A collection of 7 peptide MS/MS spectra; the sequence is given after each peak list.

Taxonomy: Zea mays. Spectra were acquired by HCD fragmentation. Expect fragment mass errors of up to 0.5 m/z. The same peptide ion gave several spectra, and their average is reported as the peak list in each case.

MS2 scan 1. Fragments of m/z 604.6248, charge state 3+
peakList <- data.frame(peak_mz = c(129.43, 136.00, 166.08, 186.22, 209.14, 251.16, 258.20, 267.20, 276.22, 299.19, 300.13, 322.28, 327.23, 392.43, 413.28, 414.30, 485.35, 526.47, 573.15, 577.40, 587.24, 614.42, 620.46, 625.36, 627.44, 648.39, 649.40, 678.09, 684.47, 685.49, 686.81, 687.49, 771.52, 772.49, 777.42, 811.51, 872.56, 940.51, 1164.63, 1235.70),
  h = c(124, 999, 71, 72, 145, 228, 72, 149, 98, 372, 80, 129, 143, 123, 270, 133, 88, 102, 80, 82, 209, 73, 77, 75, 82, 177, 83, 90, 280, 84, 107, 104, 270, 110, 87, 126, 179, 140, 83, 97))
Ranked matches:
1) YYIHAYETSGTLHEK (confidence 0.99)
Theoretical neutral mass: 1810.8526 Da
Assignments:
ion	m/z
Imm-Y	136.00
a2	299.19
y6	684.47
y3	413.28
y7	771.52
y8	872.56
b5	648.39
b2	327.23
b7	940.51
b6	811.51
y7 isotope	772.49
y12 2+	686.81
y4	526.47
y2	276.22
y11	1235.70
y12-H2O 2+	678.09
y6 isotope	685.49
y10	1164.63
b5 isotope	649.40
b4	577.40
y5	627.44
a5	620.46
y2-H2O	258.20

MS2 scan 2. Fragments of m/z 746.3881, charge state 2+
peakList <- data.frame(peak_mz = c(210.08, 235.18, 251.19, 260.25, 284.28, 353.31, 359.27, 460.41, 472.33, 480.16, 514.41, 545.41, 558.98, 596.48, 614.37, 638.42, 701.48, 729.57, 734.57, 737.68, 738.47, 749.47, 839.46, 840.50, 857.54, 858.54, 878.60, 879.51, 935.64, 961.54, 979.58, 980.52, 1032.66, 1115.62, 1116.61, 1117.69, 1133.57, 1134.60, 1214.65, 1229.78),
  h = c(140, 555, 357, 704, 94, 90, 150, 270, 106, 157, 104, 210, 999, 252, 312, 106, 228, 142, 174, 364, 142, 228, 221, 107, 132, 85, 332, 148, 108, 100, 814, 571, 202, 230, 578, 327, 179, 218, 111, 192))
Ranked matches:
1) VYLHTESSDTVLK (confidence 0.99)
Theoretical neutral mass: 1490.7617 Da
Assignments:
ion	m/z
y10 2+	558.98
y9	979.58
y2	260.25
y10	1116.61
y9 isotope	980.52
a2	235.18
precursor-H2O 2+	737.68
y8	878.60
y10 isotope	1117.69
b5	614.37
y4	460.41
b5-H2O	596.48
b10-H2O	1115.62
y7	749.47
b9	1032.66
y11	1229.78
b10	1133.57
y3	359.27
y8 isotope	879.51
b11-H2O	1214.65
y9-H2O	961.54

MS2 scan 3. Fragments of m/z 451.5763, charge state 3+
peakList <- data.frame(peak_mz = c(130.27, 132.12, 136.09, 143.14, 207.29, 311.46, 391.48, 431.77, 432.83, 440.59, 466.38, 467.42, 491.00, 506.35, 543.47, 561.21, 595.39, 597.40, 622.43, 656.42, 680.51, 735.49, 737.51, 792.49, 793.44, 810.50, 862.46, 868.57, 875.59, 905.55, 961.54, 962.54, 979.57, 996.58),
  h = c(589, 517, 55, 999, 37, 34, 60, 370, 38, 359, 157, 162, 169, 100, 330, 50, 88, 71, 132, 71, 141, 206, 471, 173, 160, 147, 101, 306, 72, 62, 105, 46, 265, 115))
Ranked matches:
1) WGIQMGHSVLPK (confidence 0.90)
Theoretical neutral mass: 1351.7071 Da
Assignments:
ion	m/z
y7	737.51
b8-H2O 2+	440.59
y5	543.47
y8	868.57
y9-NH3 or b9-NH3	979.57
b7-H2O	792.49
b4-H2O	467.42
b7	810.50
y6	680.51
y9 or b9	996.58
b6-NH3	656.42

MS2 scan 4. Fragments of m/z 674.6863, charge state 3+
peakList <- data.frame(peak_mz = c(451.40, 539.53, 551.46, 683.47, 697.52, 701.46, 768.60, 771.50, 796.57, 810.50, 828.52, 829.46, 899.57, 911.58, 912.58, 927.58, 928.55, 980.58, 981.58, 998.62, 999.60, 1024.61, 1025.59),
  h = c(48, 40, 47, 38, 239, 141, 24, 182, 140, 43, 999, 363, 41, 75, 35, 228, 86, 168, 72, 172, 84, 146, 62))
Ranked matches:
1) VSHILFVDSPVGAGFSFSR (confidence 0.90)
Theoretical neutral mass: 2021.0371 Da
Assignments:
ion	m/z
y8	828.52
y8 isotope	829.46
b6	697.52
y9	927.58
y7	771.50
b9	998.62
b9-H2O	980.58
y10	1024.61
b7	796.57
y9 isotope	928.55
b9 isotope	999.60
b8	911.58
b9-H2O isotope	981.58
y10 isotope	1025.59
y8-H2O	810.50
b10-H2O 2+	539.53
y6-NH3	683.47
b8 isotope	912.58
a7	768.60

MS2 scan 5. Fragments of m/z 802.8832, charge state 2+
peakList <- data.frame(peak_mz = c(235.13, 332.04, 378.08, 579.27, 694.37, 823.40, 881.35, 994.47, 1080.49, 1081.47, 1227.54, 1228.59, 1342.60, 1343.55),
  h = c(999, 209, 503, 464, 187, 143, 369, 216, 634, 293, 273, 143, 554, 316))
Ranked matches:
1) YVDFSIGEDSGFIR (confidence 0.90)
Theoretical neutral mass: 1603.7518 Da
Assignments:
ion	m/z
a2	235.13
y10	1080.49
y12	1342.60
b3	378.08
y5	579.27
y12 isotope	1343.55
y10 isotope	1081.47
y11	1227.54
y6	694.37
y7	823.40
y11 isotope	1228.59

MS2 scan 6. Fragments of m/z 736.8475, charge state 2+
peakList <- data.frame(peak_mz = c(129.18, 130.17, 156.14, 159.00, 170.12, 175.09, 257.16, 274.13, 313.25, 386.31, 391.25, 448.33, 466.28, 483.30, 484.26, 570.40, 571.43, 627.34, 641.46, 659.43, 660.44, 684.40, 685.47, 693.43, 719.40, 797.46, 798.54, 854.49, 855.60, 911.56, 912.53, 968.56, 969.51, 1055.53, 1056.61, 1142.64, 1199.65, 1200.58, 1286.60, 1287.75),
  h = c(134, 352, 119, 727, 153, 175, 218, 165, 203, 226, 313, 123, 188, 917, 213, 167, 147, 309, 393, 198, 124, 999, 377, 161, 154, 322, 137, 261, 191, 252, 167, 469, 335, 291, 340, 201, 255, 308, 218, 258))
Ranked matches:
1) WSGSSGGGLGGSPPNR (confidence 0.99)
Theoretical neutral mass: 1471.6804 Da
Assignments:
ion	m/z
y7	684.40
y4	483.30
y11	968.56
y7 isotope	685.47
y11 isotope	969.51
y8	797.46
y6	627.34
y12	1055.53
y9	854.49
y14	1199.65
y10	911.56
y3	386.31
b2-NH3	257.16
y15	1286.60
y4 isotope	484.26
b3-H2O	313.25
y13	1142.64
y4-NH3	466.28
y1	175.09
y10 isotope	912.53
y5	570.40
b2	274.13
y8 isotope	798.54

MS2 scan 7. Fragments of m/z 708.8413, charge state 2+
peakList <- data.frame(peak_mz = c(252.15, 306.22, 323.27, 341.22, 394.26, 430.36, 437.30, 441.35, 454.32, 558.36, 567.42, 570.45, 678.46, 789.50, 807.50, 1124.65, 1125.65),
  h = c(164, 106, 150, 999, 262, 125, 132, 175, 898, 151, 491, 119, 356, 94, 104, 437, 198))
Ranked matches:
1) YETEAQQIIANH (confidence 0.90)
Theoretical neutral mass: 1415.6681 Da
Assignments:
ion	m/z
y3	341.22
y4	454.32
y5	567.42
y10	1124.65
y6-NH3	678.46
b3	394.26
y10 isotope	1125.65
y2-H2O	252.15
y3-H2O	323.27
y4-NH3	437.30